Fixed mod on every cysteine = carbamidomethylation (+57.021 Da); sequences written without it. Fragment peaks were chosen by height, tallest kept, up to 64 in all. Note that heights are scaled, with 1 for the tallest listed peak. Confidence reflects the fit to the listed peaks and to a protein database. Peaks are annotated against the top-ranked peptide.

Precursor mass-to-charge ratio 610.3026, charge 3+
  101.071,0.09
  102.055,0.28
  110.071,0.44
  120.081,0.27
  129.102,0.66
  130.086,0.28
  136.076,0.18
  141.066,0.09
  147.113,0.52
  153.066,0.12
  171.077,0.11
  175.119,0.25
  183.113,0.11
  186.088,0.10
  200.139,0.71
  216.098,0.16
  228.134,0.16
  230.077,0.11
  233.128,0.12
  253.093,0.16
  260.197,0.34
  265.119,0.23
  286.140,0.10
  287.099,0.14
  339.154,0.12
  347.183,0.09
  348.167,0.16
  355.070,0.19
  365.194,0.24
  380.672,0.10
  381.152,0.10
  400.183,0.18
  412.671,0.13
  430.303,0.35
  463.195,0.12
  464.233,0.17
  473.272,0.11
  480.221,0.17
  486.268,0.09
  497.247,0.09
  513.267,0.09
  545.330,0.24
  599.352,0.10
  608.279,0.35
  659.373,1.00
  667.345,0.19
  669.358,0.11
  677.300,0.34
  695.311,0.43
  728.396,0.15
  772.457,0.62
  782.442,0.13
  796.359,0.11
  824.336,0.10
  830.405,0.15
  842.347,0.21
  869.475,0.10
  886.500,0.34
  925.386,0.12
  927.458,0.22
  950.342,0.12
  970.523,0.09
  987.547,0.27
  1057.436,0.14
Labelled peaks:
147.113 y_1 +K
260.197 y_2 +L
430.303 y_4 +GL
545.330 y_5 +D
659.373 y_6 +N
772.457 y_7 +I
886.500 y_8 +N
987.547 y_9 +T
228.134 b_2 +NI
365.194 b_3 +H
480.221 b_4 +D
608.279 b_5 +Q
695.311 b_6 +S
842.347 b_7 +M(+15.99)
1057.436 b_9 +TN
129.102 y_1-H2O
130.086 y_1-NH3
869.475 y_8-NH3
970.523 y_9-NH3
347.183 b_3-H2O
348.167 b_3-NH3
463.195 b_4-NH3
677.300 b_6-H2O
339.154 b_6-H2O²⁺
824.336 b_7-H2O
412.671 b_7-H2O²⁺
925.386 b_8-H2O
200.139 a_2
216.098 QS internal
230.077 ND internal
253.093 HD internal
286.140 DGL internal
287.099 NDG internal
381.152 HDQ internal
400.183 INDG internal
101.071 immonium Q
110.071 immonium H
Proposed peptide: NIHDQSM(+15.99)TNINDGLLK 99%
Theoretical neutral mass: 1827.8785 Da; Protein match: Inter-alpha-trypsin inhibitor heavy chain H3 (Itih3, Q61704); Protein positions: 353-368; Observed mass: 1827.886 Da

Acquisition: The sample was taken from Mus musculus. Sample conditions: material: blood plasma. The digestion used trypsin. Ions fragmented via HCD.